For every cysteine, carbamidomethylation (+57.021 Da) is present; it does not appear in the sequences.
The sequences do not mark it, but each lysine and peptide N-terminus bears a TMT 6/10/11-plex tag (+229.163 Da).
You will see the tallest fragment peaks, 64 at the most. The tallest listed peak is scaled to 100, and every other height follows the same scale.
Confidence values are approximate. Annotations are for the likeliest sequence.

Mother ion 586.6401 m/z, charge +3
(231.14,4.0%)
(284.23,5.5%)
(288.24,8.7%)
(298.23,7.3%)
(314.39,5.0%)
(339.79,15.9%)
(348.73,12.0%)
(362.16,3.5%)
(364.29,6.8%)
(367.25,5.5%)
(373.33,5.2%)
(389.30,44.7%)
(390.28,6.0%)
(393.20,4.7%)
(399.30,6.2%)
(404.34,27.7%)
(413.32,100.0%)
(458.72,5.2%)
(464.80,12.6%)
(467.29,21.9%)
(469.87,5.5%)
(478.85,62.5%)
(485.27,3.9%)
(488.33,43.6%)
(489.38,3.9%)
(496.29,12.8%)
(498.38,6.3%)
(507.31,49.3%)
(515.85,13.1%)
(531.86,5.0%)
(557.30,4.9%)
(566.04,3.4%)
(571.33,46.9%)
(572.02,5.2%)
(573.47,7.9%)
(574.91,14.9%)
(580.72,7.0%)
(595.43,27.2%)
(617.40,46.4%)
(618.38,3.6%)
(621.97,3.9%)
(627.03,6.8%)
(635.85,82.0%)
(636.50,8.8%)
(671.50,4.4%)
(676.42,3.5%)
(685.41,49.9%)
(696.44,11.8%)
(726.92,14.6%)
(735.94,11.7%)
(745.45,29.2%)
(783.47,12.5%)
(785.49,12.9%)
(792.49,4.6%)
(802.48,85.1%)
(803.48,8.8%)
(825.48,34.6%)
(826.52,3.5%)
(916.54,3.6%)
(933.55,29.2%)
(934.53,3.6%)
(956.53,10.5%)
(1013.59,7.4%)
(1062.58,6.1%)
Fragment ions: 288.24 -> y2 +LR, 389.30 -> y3 +T, 488.33 -> y4 +V, 617.40 -> y5 +E, 745.45 -> y6 +Q, 373.33 -> y6^2+, 802.48 -> y7 +G, 933.55 -> y8 +M, 467.29 -> y8^2+, 1062.58 -> y9 +E, 531.86 -> y9^2+, 367.25 -> b1 +H, 496.29 -> b2 +E, 595.43 -> b3 +V, 298.23 -> b3^2+, 696.44 -> b4 +T, 348.73 -> b4^2+, 825.48 -> b5 +E, 413.32 -> b5^2+, 956.53 -> b6 +M, 478.85 -> b6^2+, 1013.59 -> b7 +G, 507.31 -> b7^2+, 571.33 -> b8^2+ +Q, 635.85 -> b9^2+ +E, 685.41 -> b10^2+ +V, 735.94 -> b11^2+ +T, 792.49 -> b12^2+ +L, 785.49 -> y7-NH3, 916.54 -> y8-NH3, 726.92 -> b11-H2O^2+, 783.47 -> b12-H2O^2+, 390.28 -> y3 isotope, 489.38 -> y4 isotope, 618.38 -> y5 isotope, 803.48 -> y7 isotope, 826.52 -> b5 isotope, 934.53 -> y8 isotope
Best candidate: HEVTEMGQEVTLR
Assignment confidence: 99%
Mods: only the fixed ones; Elemental formula: C71[13C]4H125N20[15N]O25S; Mass error: +0.2 ppm; Matched intensity: 83%; Bond coverage: 12 of 12; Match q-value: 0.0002; Precursor neutral mass: 1756.898 Da

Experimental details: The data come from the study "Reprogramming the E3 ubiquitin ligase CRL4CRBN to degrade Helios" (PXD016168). Sample: Homo sapiens. Sample details: run type: fraction series; strain: Jurkat; material: cells; health: T-cell acute lymphoblastic leukemia cell line; time: 4 hours; tmt channels: vehicle (DMSO) x3, ALV1 1 µM, ALV2 1 µM; fraction: 22. The sample was digested using trypsin. Instrument and fragmentation method: Orbitrap Fusion Lumos, CID. The fragment scans are low resolution (about ±0.5 m/z).